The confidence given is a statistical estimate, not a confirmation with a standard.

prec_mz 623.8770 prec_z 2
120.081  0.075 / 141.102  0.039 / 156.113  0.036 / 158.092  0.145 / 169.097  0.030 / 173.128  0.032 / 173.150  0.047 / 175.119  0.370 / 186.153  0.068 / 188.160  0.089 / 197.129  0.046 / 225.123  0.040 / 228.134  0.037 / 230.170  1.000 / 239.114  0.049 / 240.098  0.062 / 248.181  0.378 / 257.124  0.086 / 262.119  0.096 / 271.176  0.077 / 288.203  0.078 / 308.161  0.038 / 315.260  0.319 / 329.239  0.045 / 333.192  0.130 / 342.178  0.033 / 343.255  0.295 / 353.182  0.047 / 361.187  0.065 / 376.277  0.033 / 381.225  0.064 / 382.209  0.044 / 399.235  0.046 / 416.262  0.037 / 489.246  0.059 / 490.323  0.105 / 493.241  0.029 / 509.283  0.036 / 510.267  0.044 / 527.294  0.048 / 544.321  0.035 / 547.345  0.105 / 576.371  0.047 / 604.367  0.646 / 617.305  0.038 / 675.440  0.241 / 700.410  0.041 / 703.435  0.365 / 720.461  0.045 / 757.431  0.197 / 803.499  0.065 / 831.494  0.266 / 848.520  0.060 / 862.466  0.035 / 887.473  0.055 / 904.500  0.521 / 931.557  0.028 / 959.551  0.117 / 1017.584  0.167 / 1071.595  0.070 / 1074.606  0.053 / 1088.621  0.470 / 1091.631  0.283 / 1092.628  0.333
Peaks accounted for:
y1: 175.119
y2: 288.203
y3: 416.262
y4: 544.321
y6: 700.410
y7: 757.431
y8: 904.500
b1: 343.255
b2: 490.323
b3: 547.345
b4: 604.367
b5: 703.435
b6: 831.494
b7: 959.551
y1-NH3: 158.092
y2-NH3: 271.176
y3-NH3: 399.235
y4-NH3: 527.294
y8-NH3: 887.473
a1: 315.260
a4: 576.371
a5: 675.440
a6: 803.499
a7: 931.557
VQ internal: 228.134
QQ internal: 257.124
FGG internal: 262.119
GGVQ internal: 342.178
FGGV internal: 361.187
immonium F: 120.081
cleaved tag: 230.170
Peptide call: [+229.1629]-IFGGVQQLR
Probability: 0.99
Modified residues: a TMT 6/10/11-plex tag on the N-terminus
Molecular formula: C54[13C]4H96N15[15N]O14
Calculated mass: 1245.7396 Da
Error: -0.2 ppm
Share of listed intensity explained: 65%
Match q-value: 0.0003
Residues the ladder does not order: none

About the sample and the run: Sampled organism(s): Rattus norvegicus. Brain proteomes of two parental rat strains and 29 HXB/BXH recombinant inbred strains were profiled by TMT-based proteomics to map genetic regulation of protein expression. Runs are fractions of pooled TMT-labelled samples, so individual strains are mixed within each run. Recorded for this sample: material: whole brain. Proteins were cut into peptides with trypsin. How were the spectra acquired? On Orbitrap Fusion, using HCD.